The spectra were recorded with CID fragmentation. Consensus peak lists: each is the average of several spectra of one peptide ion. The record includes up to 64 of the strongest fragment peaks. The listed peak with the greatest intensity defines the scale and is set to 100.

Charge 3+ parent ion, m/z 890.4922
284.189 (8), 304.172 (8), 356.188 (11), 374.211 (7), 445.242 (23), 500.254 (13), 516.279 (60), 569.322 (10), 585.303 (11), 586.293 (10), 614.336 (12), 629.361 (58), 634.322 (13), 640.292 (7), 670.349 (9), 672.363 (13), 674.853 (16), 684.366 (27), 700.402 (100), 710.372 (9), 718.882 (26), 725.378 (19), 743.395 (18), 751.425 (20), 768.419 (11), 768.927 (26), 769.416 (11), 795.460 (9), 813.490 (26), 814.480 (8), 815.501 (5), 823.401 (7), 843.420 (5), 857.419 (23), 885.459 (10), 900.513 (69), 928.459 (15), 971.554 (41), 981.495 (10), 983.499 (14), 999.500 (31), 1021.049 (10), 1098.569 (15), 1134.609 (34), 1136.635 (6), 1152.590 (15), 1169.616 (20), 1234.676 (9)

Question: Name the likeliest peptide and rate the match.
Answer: VLAASATENAAVAPVAVYASLALAAAGAR, near certain, 99%

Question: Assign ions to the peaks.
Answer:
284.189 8 b3
304.172 8 n/a
356.188 11 int. NAAV
374.211 7 y4
445.242 23 y5
500.254 13 n/a
516.279 60 y6
569.322 10 n/a
585.303 11 n/a
586.293 10 n/a
614.336 12 b7
629.361 58 y7
634.322 13 n/a
640.292 7 n/a
670.349 9 n/a
672.363 13 n/a
674.853 16 n/a
684.366 27 n/a
700.402 100 y8
710.372 9 n/a
718.882 26 n/a
725.378 19 b8-H2O
743.395 18 b8
751.425 20 n/a
768.419 11 n/a
768.927 26 n/a
769.416 11 n/a
795.460 9 n/a
813.490 26 y9
814.480 8 y9 13C
815.501 5 n/a
823.401 7 n/a
843.420 5 n/a
857.419 23 b9
885.459 10 n/a
900.513 69 y10
928.459 15 b10
971.554 41 y11
981.495 10 b11-H2O
983.499 14 n/a
999.500 31 b11
1021.049 10 n/a
1098.569 15 b12
1134.609 34 y12
1136.635 6 n/a
1152.590 15 b13-NH3
1169.616 20 b13
1234.676 9 n/a

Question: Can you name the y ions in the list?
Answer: y4, y5, y6, y7, y8, y9, y10, y11 and y12.